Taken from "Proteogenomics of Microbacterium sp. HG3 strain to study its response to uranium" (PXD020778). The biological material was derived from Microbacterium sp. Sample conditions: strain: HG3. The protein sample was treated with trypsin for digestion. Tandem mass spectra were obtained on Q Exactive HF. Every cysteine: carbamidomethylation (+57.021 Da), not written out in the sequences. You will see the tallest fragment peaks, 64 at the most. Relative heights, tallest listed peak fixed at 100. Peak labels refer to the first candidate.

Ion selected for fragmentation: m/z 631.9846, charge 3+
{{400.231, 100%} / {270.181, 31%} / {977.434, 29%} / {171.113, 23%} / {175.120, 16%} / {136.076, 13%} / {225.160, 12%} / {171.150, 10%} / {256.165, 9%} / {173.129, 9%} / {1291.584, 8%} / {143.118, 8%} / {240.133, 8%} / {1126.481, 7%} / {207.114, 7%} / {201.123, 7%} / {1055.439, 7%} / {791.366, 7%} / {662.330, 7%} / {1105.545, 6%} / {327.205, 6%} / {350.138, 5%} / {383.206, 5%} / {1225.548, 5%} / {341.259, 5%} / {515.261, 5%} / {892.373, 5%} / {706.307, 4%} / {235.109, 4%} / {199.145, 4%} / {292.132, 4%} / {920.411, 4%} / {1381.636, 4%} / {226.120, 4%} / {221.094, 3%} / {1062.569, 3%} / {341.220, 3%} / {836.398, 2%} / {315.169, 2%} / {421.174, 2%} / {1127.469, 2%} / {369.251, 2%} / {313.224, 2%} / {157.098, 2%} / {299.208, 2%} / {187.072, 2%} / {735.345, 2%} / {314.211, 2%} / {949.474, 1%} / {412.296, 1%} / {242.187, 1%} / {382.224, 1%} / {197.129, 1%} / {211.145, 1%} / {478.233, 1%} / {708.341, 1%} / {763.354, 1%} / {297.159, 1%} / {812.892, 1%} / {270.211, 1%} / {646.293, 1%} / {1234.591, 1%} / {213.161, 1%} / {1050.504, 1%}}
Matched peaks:
ion	m/z
y1+	175.120
y3+	400.231
y4+	515.261
y5+	662.330
y6+	791.366
y7+	920.411
y8+	977.434
y9+	1105.545
y10+	1234.591
y11+	1291.584
y11++	646.293
y13++	763.354
y14++	812.892
b2+	171.113
b3+	270.181
b4+	369.251
y3-H2O+	382.224
y3-NH3+	383.206
a2+	143.118
a3+	242.187
a4+	341.259
int. GV	157.098
int. VV-CO	171.150
int. GE	187.072
int. VV	199.145
int. AY-CO	207.114
int. YG	221.094
int. PQ	226.120
int. AY	235.109
int. GVV	256.165
int. AYG	292.132
int. GEK-H2O	297.159
int. GEK	315.169
int. GVVA	327.205
int. YGE	350.138
int. AYGE	421.174
int. YGEK	478.233
imm Y	136.076
Possible sequences:
1) LGVVAYGEKGEEFDPQR (0.99)
Mods: none
Molecular formula: C84H128N22O28
Precursor error: +2.7 ppm